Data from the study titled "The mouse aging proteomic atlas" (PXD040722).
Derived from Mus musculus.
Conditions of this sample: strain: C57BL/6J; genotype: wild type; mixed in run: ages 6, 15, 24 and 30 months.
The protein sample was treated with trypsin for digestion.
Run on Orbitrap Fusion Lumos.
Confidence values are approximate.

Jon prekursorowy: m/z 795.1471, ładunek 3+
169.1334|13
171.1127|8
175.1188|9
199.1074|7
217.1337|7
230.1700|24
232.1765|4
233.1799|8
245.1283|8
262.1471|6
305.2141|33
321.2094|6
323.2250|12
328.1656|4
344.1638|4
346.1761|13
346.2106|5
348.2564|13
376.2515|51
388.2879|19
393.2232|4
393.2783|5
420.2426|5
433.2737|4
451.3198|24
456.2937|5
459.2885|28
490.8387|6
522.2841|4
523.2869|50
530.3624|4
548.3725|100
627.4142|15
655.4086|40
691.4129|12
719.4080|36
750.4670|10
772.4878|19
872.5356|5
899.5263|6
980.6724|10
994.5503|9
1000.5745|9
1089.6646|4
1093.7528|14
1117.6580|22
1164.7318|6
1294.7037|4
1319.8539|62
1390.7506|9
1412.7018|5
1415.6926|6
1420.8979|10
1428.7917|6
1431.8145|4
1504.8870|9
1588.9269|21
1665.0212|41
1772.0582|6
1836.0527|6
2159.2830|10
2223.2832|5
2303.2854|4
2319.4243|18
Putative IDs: {"(tmtpro)-AM(ox)PVPFTPELK(tmtpro)PK(tmtpro)": "very high"}
Modified residues: a TMTpro tag on the N-terminus, oxidation on M2, a TMTpro tag on K11 and a TMTpro tag on K13; Chemical formula: C93[13C]21H186N18[15N]6O27S; Calculated monoisotopic mass: 2382.4167 Da; Bonds covered: 9 of 12; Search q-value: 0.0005; Protein: High mobility group nucleosome-binding domain-containing protein 5 (Hmgn5, Q9JL35); Measured neutral mass: 2382.419 Da; Cleavage: one end was not made by the enzyme
Identified fragments: 171.1127 (int TP-CO); 199.1074 (int TP); 217.1337 (int PF-CO); 245.1283 (int PF); 305.2141 (whole tag); 328.1656 (int PFT-H2O); 344.1638 (int M(ox)PV); 346.1761 (int PFT); 348.2564 (a_1); 376.2515 (b_1); 451.3198 (y_1); 459.2885 (b_2-CH4SO); 490.8387 (y_3++); 523.2869 (b_2); 530.3624 (y_2-H2O); 548.3725 (y_2); 655.4086 (b_4-CH4SO); 691.4129 (a_4); 719.4080 (b_4); 772.4878 (int PELK(tmtpro)); 899.5263 (b_6-CH4SO); 980.6724 (y_3); 1000.5745 (b_7-CH4SO); 1093.7528 (y_4); 1319.8539 (y_6); 1420.8979 (y_7); 1665.0212 (y_9); 1772.0582 (b_11-CH4SO); 1836.0527 (b_11)